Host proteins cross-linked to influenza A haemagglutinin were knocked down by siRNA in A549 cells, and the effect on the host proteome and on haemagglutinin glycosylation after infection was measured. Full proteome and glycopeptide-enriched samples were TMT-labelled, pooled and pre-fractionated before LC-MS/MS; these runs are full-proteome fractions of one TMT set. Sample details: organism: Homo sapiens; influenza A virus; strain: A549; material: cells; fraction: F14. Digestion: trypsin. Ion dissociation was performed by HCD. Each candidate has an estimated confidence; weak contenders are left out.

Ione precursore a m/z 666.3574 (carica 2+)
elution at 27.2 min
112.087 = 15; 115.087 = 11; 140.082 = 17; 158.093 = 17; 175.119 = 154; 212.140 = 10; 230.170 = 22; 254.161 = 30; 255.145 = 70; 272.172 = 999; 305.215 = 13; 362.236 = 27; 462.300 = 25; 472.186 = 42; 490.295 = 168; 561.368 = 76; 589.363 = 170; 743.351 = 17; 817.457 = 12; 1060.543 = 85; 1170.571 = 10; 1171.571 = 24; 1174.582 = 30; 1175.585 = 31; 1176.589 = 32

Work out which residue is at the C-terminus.
It is arginine (R).

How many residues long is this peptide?
The peptide has 9 residues.

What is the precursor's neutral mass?
It is 1330.700 Da, since (m/z − 1.00728) × 2 gives that value.

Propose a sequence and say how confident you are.
(+304.21)-GQVPMQDPR (high, 99%)

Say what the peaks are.
272.172 → y(2)
589.363 → b(3)
490.295 → b(2)
175.119 → y(1)
1060.543 → b(7)
561.368 → a(3)
255.145 → y(2)-NH3
472.186 → internal PMQD
254.161 → y(2)-H2O
362.236 → b(1)
462.300 → a(2)
158.093 → y(1)-NH3
743.351 → y(6)
112.087 → imm(R-NH3)
305.215 → tag ion
817.457 → b(5)